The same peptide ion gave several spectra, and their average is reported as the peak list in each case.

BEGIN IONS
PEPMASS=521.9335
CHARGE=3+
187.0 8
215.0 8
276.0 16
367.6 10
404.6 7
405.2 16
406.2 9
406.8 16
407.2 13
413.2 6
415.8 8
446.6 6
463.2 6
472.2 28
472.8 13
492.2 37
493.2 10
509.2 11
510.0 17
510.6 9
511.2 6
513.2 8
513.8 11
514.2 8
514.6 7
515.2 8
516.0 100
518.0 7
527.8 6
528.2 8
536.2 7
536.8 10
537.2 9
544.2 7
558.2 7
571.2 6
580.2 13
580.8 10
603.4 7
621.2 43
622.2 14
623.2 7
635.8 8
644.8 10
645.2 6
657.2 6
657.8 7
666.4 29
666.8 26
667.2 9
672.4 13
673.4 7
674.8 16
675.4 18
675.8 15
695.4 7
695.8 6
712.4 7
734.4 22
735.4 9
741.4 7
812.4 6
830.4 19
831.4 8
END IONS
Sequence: TIDTLQSALESETR (99%)
Formula: C64H110N18O27
Explained intensity: 58%
Order not fixed by the main ion series: T1-I2, D3-L5, S7-A8
Assigned peaks:
ion	m/z
b2	215.0
y2	276.0
y3	405.2
b8-H2O^2	406.8
b4-H2O	413.2
b8^2	415.8
y8^2	446.6
b9^2	472.2
y4	492.2
y4 M+1	493.2
y9^2	510.6
parent-H2O^3	516.0
b10^2	536.8
b5	544.2
b11^2	580.2
y5	621.2
y5 M+1	622.2
b12-H2O^2	635.8
b12^2	644.8
b6	672.4
b6 M+1	673.4
y12^2	675.4
b13^2	695.4
y6	734.4
y6 M+1	735.4
b7-H2O	741.4
b8-H2O	812.4
b8	830.4
b8 M+1	831.4

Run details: The sample comes from Danio rerio. Fragment ions were generated by CID. Fragment tolerance: 0.5 m/z.